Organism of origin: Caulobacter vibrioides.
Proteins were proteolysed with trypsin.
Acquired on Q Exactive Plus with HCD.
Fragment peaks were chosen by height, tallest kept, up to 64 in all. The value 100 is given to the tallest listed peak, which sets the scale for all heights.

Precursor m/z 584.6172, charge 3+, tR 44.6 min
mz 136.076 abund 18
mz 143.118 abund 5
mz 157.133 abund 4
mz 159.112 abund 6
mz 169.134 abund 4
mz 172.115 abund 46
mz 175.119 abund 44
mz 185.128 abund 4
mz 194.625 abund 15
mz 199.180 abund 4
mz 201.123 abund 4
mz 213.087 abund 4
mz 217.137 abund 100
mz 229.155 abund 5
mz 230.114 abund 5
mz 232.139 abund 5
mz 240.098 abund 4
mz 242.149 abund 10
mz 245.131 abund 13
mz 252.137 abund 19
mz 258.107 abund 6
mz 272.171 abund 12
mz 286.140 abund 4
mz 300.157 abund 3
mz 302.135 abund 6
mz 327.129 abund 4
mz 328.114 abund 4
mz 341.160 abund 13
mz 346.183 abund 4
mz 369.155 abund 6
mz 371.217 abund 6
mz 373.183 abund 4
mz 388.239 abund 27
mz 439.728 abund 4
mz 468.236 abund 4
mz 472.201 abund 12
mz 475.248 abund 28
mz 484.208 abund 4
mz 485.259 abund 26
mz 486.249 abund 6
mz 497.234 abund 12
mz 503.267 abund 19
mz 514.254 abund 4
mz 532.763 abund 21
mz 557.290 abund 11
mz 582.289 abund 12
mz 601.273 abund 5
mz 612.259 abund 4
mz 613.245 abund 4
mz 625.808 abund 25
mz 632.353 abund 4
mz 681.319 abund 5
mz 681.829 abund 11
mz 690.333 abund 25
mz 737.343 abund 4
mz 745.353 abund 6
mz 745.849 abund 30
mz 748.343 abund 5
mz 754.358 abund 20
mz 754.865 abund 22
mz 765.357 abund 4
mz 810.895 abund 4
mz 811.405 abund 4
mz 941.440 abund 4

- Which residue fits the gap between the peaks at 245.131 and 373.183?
  The difference is 128.052, which corresponds to glutamine (Q), residue mass 128.059.

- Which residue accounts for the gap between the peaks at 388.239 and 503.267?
  The spacing comes out at 115.028. That corresponds to asparagine (N) with deamidation, residue mass 115.027.

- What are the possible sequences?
  #1 MLQESVDALFDN(+0.98)GRR (confidence 99%)

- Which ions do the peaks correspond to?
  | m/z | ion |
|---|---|
| 175.119 | y1 |
| 388.239 | y3 |
| 194.625 | y3^2+ |
| 503.267 | y4 |
| 252.137 | y4^2+ |
| 765.357 | y6 |
| 439.728 | y7^2+ |
| 475.248 | y8^2+ |
| 532.763 | y9^2+ |
| 582.289 | y10^2+ |
| 625.808 | y11^2+ |
| 690.333 | y12^2+ |
| 754.358 | y13^2+ |
| 810.895 | y14^2+ |
| 245.131 | b2 |
| 373.183 | b3 |
| 371.217 | y3-NH3 |
| 485.259 | y4-H2O |
| 486.249 | y4-NH3 |
| 601.273 | y5-NH3 |
| 748.343 | y6-NH3 |
| 681.319 | y12-H2O^2+ |
| 681.829 | y12-NH3^2+ |
| 745.353 | y13-H2O^2+ |
| 745.849 | y13-NH3^2+ |
| 217.137 | a2 |
| 157.133 | int AL-CO |
| 185.128 | int AL |
| 230.114 | int QE-CO |
| 240.098 | int QE-H2O |
| 242.149 | int LQ |
| 258.107 | int QE |
| 286.140 | int VDA |
| 300.157 | int DAL |
| 302.135 | int SVD |
| 754.865 | y13^2+ 13C |

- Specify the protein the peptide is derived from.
  DNA-directed RNA polymerase subunit beta' (rpoC, Q9AAU1), residues 300 to 314.

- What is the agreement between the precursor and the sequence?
  Expected m/z 584.6176; deviation -0.6 ppm.